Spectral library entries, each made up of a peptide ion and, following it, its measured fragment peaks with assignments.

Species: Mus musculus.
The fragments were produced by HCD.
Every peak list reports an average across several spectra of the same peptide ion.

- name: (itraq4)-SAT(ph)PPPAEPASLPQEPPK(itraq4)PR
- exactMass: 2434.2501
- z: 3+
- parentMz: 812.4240
m/z | Relative intensity (%) | annotation
:--- | :--- | :---
102.0552 | 8 | imm(E)
110.0714 | 10 | 
126.0550 | 11 | 
136.0758 | 6 | 
138.0549 | 17 | 
141.1018 | 11 | internal PA-CO
145.1083 | 13 | cleaved tag
163.1188 | 12 | 
168.0655 | 6 | 
169.0971 | 17 | internal PA
175.1191 | 7 | y1
204.0864 | 8 | 
226.1184 | 23 | internal PQ
228.1354 | 5 | 
232.1413 | 8 | b1
238.1182 | 41 | internal PAS-H2O
256.1289 | 18 | internal PAS
272.1719 | 13 | y2
291.2148 | 16 | 
298.1411 | 8 | internal PAE
303.1785 | 5 | b2
325.6548 | 8 | 
339.6531 | 7 | 
351.2031 | 6 | 
355.1611 | 21 | internal PQE
363.2021 | 9 | internal PPPA
369.7389 | 30 | y5++
378.2469 | 7 | 
386.2155 | 100 | b3-H3PO4
388.2694 | 7 | 
395.1921 | 15 | internal PPAE
464.2510 | 5 | 
467.3120 | 5 | internal PPK(itraq4)
483.2685 | 11 | b4-H3PO4
492.2447 | 35 | internal PPPAE
529.3000 | 6 | 
546.8177 | 43 | y8++
641.4197 | 13 | y4
721.4460 | 9 | y5-NH3
729.3577 | 5 | 
730.8277 | 10 | 
731.3386 | 13 | 
738.4733 | 89 | y5
748.4107 | 6 | b7-H3PO4
762.9247 | 12 | 
763.4149 | 16 | 
832.4585 | 5 | 
842.4396 | 5 | 
846.3908 | 8 | b7
860.4487 | 6 | 
867.5189 | 12 | y6
877.4542 | 22 | b8-H3PO4
879.4803 | 5 | y15++
928.0158 | 15 | y16++
975.4277 | 44 | b8
976.5464 | 12 | y17++
995.5766 | 7 | y7
1075.5999 | 6 | y8-NH3
1092.6284 | 96 | y8
1114.5737 | 5 | 
1212.5487 | 6 | b11-H2O
1292.7598 | 7 | y10
1460.8363 | 11 | y12
1757.9775 | 5 | y15
ID confidence: 99%